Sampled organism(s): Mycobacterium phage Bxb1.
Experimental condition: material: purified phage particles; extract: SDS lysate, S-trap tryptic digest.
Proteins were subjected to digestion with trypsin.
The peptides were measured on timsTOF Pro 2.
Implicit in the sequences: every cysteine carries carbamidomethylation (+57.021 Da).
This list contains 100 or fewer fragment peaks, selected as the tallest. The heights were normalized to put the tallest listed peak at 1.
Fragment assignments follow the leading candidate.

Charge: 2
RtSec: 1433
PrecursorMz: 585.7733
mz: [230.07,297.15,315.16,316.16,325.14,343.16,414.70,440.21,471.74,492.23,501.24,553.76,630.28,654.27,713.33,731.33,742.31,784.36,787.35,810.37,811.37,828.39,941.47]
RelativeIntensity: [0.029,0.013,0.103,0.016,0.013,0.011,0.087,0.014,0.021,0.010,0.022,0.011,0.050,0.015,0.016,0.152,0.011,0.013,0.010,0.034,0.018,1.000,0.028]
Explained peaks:
y3 +YYR: 501.24
y4 +E: 630.28
y5 +T: 731.33
y6 +P: 828.39
y6++: 414.70
y7 +I: 941.47
b3 +GGD: 230.07
b4 +I: 343.16
b5 +P: 440.21
y5-H2O: 713.33
y6-H2O: 810.37
y6-NH3: 811.37
b4-H2O: 325.14
a4: 315.16
int. PTEYY: 654.27
Peptide candidates: {"GGDIPTEYYR": "99%"}
PTMs: none
Molecular formula: C52H75N13O18
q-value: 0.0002
Neutral mass: 1169.532 Da
Order not shown by the fragments: G1-D3, Y8-R10